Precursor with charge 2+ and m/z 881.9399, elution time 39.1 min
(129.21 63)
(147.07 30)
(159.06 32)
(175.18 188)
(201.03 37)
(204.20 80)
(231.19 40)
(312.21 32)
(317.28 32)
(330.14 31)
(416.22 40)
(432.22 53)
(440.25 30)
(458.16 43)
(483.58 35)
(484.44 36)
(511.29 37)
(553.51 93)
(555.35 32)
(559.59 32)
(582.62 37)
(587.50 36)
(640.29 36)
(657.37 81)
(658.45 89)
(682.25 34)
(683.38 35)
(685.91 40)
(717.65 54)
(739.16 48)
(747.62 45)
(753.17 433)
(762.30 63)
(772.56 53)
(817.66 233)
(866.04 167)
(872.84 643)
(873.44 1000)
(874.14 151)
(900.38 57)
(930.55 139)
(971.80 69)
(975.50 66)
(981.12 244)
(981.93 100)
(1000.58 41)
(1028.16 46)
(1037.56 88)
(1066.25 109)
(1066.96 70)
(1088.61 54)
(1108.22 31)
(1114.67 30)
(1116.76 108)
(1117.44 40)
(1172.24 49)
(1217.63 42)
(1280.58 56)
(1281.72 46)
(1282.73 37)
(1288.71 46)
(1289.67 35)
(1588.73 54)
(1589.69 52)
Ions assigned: 175.18 = y1, 231.19 = a2, 312.21 = b3-H2O, 330.14 = b3, 416.22 = y3, 440.25 = b4-H2O, 458.16 = b4, 511.29 = b5-H2O, 553.51 = y8++, 555.35 = y4-NH3, 640.29 = b6-H2O, 658.45 = b6, 753.17 = y12++, 817.66 = y13++, 872.84 = p-H2O++, 900.38 = b8, 975.50 = y7-NH3, 1000.58 = a9, 1088.61 = y8-NH3, 1217.63 = y9-NH3, 1288.71 = y10-NH3, 1289.67 = y10-NH3 iso1, 1588.73 = b13, 1589.69 = b13 iso1
Shortlist:
1) EEAQAEIEQYRLQR | 0.99
Formula: C74H119N23O27 | Calculated monoisotopic mass: 1761.8646 Da | Intensity explained: 41% | Bond coverage: 8 of 13 | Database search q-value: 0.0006 | Species: Mus musculus | Measured neutral mass: 1761.865 Da

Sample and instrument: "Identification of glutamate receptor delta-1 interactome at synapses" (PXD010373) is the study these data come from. Taxon: Mus musculus. Sample details: strain: Swiss; material: brain synaptic membrane fraction; time: postnatal day 15; extract: immunoprecipitation, on-bead tryptic digest. Digestion protease: trypsin. Spectra were recorded on Orbitrap Fusion Lumos using HCD fragmentation. Fragments were measured at unit resolution, so match them within 0.5 m/z.